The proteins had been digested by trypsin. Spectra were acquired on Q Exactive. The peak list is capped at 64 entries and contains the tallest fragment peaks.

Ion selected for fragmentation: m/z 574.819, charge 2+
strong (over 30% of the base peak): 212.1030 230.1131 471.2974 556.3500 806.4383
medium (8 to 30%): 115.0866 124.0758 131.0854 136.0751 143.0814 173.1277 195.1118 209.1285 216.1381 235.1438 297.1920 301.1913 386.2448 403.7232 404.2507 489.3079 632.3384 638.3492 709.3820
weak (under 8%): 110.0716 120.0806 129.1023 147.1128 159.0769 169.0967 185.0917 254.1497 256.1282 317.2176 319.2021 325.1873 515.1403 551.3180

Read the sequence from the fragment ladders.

Taking the precursor at m/z 574.819 with its charge of 2+, we get a neutral mass of 1147.623 Da.

y ladder, starting at 19.018 for water plus a proton, read from the C-terminus:
y1 147.1128: +128.0950 = K
y3 317.2176: +170.1048 = maybe A + V, or G + L/I; order not shown
y4 404.2507: +87.0331 = S
y5 551.3180: +147.0673 = F
y6 638.3492: +87.0312 = S
y7 709.3820: +71.0328 = A
y8 806.4383: +97.0563 = P
The last y ion falls 342.19 short of MH+, which corresponds to maybe R + W; order not shown

b ladder, starting at 1.007 for a proton, read from the N-terminus:
b2 143.0814: +142.0741 = a gap consistent with A + A
b3 230.1131: +87.0317 = S

Joining the ladders at b 230.1131 and y 806.4383: 113.09 = L/I

That gives [gap 142.0741]SLPASFS[gap 170.1048]K; these steps do not settle the rest. Read L as L or I.

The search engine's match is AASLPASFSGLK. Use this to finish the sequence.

AA weighs 142.074, for the gap of 142.0741.
GL weighs 170.106, for the gap of 170.1048.
The whole peptide comes to 1147.624 Da, against 1147.623 measured.

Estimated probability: 99%
Matched peaks:
115.09,a2
120.08,immonium F
129.10,y1-H2O
143.08,b2
147.11,y1
159.08,AS internal
169.10,PA internal
212.10,b3-H2O
230.11,b3
256.13,PAS internal
317.22,y3
325.19,b4-H2O
403.72,y8++
404.25,y4
551.32,y5
638.35,y6
709.38,y7
806.44,y8